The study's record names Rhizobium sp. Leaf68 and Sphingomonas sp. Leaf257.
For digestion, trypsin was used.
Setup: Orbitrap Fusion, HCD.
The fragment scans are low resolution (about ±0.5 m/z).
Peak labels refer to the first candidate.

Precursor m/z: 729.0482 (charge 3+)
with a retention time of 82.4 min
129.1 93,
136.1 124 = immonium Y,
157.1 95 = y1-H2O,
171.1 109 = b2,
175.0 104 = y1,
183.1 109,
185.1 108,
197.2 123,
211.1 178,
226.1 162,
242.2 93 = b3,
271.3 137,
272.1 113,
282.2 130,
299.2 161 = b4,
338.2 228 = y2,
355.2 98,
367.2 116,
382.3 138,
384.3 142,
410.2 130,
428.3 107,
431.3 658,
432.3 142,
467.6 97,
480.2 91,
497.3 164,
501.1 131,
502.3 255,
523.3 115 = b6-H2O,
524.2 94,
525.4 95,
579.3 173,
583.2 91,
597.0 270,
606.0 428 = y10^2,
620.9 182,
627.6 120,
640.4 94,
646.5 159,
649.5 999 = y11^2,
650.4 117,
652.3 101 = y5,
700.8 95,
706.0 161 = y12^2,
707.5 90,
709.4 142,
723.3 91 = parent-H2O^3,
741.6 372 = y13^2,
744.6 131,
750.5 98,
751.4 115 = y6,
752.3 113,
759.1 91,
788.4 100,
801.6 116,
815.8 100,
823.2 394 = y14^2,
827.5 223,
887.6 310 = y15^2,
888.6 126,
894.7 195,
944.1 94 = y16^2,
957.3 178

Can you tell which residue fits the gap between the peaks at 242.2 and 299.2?
The match is glycine (G): gap 57.0, residue mass 57.0.

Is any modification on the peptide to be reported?
None.

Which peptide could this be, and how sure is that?
LGAGLEYAISPNTFVKGEYR, 0.99

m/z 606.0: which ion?
Peak at m/z 606.0, assigned y10^2: the last 10 residues (PNTFVKGEYR), charge 2+.

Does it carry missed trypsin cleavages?
Number missed: 1, directly after K16.

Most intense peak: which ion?
What appears at m/z 649.5 is y11^2, namely the last 11 residues (SPNTFVKGEYR), charge 2+.